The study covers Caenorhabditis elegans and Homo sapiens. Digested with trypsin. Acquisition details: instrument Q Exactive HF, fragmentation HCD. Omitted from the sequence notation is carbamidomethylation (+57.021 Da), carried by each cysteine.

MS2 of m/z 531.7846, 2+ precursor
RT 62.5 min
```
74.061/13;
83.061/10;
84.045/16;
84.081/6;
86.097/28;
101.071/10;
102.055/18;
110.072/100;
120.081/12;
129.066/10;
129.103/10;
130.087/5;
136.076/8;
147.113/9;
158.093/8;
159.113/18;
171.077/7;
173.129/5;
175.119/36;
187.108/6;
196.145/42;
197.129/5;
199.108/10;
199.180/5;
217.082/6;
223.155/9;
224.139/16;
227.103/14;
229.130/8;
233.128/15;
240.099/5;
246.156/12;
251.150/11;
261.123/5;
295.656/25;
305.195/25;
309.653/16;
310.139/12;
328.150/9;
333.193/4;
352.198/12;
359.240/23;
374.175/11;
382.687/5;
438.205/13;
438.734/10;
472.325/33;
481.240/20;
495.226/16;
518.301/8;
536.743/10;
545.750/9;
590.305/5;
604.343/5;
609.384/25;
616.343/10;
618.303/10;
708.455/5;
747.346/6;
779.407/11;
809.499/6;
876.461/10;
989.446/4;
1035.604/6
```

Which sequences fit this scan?
#1 SVPYEQAIR (firm)

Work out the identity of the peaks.
y1 = 175.119; L/I immonium = 86.097; y3 = 359.240; a2 = 159.113; E immonium = 102.055; E-H2O immonium = 84.045; y6 = 779.407; Q immonium = 101.071; y7++ = 438.734; y5 = 616.343; y7 = 876.461; Y immonium = 136.076; y1-NH3 = 158.093; b2 = 187.108

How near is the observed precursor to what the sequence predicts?
theoretical_mz=531.7826; error=+3.8 ppm.

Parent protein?
KRR1 small subunit processome component (krr-1, O16311, Caenorhabditis elegans), residues 131 to 139.